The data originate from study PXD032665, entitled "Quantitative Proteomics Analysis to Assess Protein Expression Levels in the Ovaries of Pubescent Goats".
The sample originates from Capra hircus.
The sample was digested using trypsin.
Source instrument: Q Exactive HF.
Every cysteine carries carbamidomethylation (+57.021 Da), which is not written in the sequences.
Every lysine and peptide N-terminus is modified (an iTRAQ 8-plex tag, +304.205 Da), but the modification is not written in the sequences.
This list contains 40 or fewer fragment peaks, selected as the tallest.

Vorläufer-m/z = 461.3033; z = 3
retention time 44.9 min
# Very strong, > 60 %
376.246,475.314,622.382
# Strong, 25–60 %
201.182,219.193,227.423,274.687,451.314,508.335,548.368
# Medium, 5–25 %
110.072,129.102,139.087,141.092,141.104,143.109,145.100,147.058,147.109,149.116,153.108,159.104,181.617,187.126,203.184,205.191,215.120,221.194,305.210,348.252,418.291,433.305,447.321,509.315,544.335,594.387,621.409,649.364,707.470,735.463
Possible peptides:
1. AVFLVPK: confident, 98%
Modified residues: only the fixed ones
Error: -5.3 ppm
Share of listed intensity explained: 58%
Cleavages seen: 6 of 6
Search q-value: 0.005
Observed mass: 1380.888 Da
Order taken from the database: none
Peak assignments:
451.314: y1
548.368: y2
274.687: y2 2+
376.246: b1
475.314: b2
622.382: b3
735.463: b4
433.305: y1-H2O
348.252: a1
447.321: a2
594.387: a3
707.470: a4
305.210: whole tag